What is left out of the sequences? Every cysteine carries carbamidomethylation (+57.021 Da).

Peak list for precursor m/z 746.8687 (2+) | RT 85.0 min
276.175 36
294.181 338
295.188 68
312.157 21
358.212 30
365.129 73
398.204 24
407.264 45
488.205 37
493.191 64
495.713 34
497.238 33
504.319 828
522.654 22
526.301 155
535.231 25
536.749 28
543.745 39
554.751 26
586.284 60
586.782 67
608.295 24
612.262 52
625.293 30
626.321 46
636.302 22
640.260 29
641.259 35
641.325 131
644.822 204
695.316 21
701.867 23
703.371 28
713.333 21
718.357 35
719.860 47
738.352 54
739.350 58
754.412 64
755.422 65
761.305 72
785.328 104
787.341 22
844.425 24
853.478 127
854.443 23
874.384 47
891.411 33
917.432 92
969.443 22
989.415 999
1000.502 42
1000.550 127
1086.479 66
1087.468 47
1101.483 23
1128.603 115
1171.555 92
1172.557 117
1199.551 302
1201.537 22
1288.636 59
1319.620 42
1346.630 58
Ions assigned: 294.181 [y2]; 407.264 [y3]; 504.319 [y4]; 641.325 [y5]; 754.412 [y6]; 853.478 [y7]; 1000.550 [y8]; 1128.603 [y9]; 1288.636 [y10]; 644.822 [y10^2]; 718.357 [y11^2]; 365.129 [b3]; 493.191 [b4]; 640.260 [b5]; 989.415 [b8]; 1086.479 [b9]; 1199.551 [b10]; 1346.630 [b11]; 636.302 [y10-NH3^2]; 612.262 [a5]; 1171.555 [a10]; 738.352 [p-NH3^2]; 358.212 [internal-PIF]; 497.238 [internal-FVLD[Cation:Na]]; 535.231 [internal-CQFV]; 1172.557 [a10 13C]
Candidates:
1) GFCQFVLDPIFK plus a sodium ion in place of a proton (+21.982 Da), site not determined (prob. 90%)
Observed mass: 1491.723 Da

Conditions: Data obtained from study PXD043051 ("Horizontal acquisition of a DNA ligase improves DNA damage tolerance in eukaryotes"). This one is from Adineta vaga. The sample: material: whole animal soluble protein extract. The sample was digested using trypsin. The instrument used was timsTOF Pro.